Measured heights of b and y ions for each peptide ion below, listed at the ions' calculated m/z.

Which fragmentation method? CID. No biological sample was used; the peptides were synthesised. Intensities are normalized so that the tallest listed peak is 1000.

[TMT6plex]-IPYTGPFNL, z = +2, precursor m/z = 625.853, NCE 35
- [246.145] 70 y2
- [343.254] 660 b1
- [440.307] 10 b2
- [490.266] 160 y4
- [547.287] 220 y5
- [603.370] 1000 b3
- [648.335] 550 y6
- [704.418] 330 b4
- [761.440] 360 b5
- [908.451] 500 y8
- [1005.561] 240 b7
- [1119.604] 20 b8

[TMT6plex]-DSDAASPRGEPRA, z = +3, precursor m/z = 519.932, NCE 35
- [343.209] 340 y3
- [345.197] 20 b1
- [470.752] 30 y9(2+)
- [506.270] 320 y10(2+)
- [529.273] 10 y5
- [543.773] 30 b9(2+)
- [547.256] 200 b3
- [607.300] 50 y12(2+)
- [608.294] 1000 b10(2+)
- [618.293] 20 b4
- [656.820] 10 b11(2+)
- [689.330] 30 b5
- [776.362] 20 b6

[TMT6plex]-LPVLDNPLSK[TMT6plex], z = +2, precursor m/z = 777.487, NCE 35
- [343.254] 410 b1
- [376.276] 130 y1
- [440.307] 20 b2
- [463.308] 130 y2
- [539.375] 100 b3
- [576.392] 50 y3
- [606.363] 100 y9(2+)
- [652.460] 90 b4
- [673.445] 370 y4
- [767.486] 430 b5
- [787.488] 530 y5
- [881.529] 130 b6
- [902.514] 160 y6
- [978.582] 20 b7
- [1015.599] 120 y7
- [1091.666] 40 b8
- [1114.667] 30 y8
- [1178.698] 40 b9
- [1211.720] 1000 y9

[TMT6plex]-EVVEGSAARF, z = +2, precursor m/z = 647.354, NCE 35
- [322.187] 20 y2
- [359.213] 520 b1
- [369.182] 10 y7(2+)
- [393.224] 40 y3
- [458.281] 450 b2
- [464.262] 50 y4
- [551.294] 170 y5
- [557.350] 500 b3
- [564.814] 740 b9(2+)
- [608.315] 1000 y6
- [686.392] 830 b4
- [737.358] 300 y7
- [743.414] 160 b5
- [830.446] 260 b6
- [836.426] 510 y8
- [901.483] 280 b7
- [935.495] 600 y9
- [972.520] 300 b8